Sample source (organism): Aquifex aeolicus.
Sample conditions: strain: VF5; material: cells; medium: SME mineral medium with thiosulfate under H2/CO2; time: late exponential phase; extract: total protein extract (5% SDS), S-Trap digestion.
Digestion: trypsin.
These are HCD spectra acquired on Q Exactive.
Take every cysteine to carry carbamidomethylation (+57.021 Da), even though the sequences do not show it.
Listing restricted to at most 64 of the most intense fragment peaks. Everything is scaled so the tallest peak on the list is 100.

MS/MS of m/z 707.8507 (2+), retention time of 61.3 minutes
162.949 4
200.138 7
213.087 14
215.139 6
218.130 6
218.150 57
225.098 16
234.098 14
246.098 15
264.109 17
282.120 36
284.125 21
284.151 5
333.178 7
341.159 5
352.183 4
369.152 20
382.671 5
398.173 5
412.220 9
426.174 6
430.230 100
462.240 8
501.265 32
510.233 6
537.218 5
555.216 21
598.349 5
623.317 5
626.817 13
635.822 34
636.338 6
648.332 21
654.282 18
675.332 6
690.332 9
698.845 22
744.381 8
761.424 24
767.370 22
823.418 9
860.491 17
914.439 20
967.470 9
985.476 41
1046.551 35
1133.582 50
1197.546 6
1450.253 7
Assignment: GSHSGEVLFAPDAK
Probability: 99%
Modifications: none
Intensity explained: 84%
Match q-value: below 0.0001
Protein: ATP-dependent Clp protease (clpC, O67325)
Species: Aquifex aeolicus
Residues the ladder does not order: G1-S2, A13-K14
Fragment matches:
430.230 → y4
218.150 → y2
1133.582 → y11
985.476 → b10
282.120 → b3
1046.551 → y10
635.822 → y12^2
501.265 → y5
761.424 → y7
767.370 → b8
698.845 → prec-H2O^2
648.332 → y6
555.216 → b6
284.125 → internal-APD
914.439 → b9
369.152 → b4
654.282 → b7
860.491 → y8
264.109 → b3-H2O
225.098 → internal-SH
213.087 → internal-PD
626.817 → y12-H2O^2
967.470 → b10-H2O
412.220 → y4-H2O
200.138 → y2-H2O
333.178 → y3
1197.546 → b12
426.174 → b5
341.159 → a4